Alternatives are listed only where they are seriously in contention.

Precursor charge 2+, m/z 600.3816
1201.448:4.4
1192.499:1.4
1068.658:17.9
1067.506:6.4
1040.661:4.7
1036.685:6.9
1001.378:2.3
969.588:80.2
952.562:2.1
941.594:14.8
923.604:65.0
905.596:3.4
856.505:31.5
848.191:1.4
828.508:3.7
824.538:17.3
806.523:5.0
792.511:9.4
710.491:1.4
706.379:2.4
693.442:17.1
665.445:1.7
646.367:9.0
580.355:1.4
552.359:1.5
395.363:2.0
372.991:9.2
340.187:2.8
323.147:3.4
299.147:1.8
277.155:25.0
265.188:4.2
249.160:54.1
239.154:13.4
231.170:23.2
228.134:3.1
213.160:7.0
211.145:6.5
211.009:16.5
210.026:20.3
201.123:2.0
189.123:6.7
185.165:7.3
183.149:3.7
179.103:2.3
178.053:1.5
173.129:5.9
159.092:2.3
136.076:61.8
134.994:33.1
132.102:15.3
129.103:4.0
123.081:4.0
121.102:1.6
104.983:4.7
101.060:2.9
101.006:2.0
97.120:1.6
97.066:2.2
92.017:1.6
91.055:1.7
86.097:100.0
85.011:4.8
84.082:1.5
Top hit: YLVNRPILVL - 0.99
PTMs: none | Precursor mass error: +4.1 ppm | Share of listed intensity explained: 71% | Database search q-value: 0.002 | From protein: Fascin-like domain-containing protein (GEV33_012986, A0A8J6H832) | Neutral mass: 1198.749 Da | Order taken from the database: P6-I7
Peak assignments: Imm-L/I = 86.10, y(1) = 132.10, Imm-Y = 136.08, int. PI-CO = 183.15, int. PI = 211.15, y(2)-H2O = 213.16, y(2) = 231.17, a(2) = 249.16, b(2) = 277.16, b(5) = 646.37, y(6) = 710.49, y(7) = 824.54, a(7) = 828.51, b(7) = 856.51, y(8) = 923.60, a(8) = 941.59, b(8)-NH3 = 952.56, b(8) = 969.59, y(9) = 1036.69, a(9) = 1040.66, b(9) = 1068.66

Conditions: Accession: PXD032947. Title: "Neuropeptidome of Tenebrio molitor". The origin of the sample is Tenebrio molitor. The spectra come from peptides that were not subjected to protease digestion. The instrument was Q Exactive.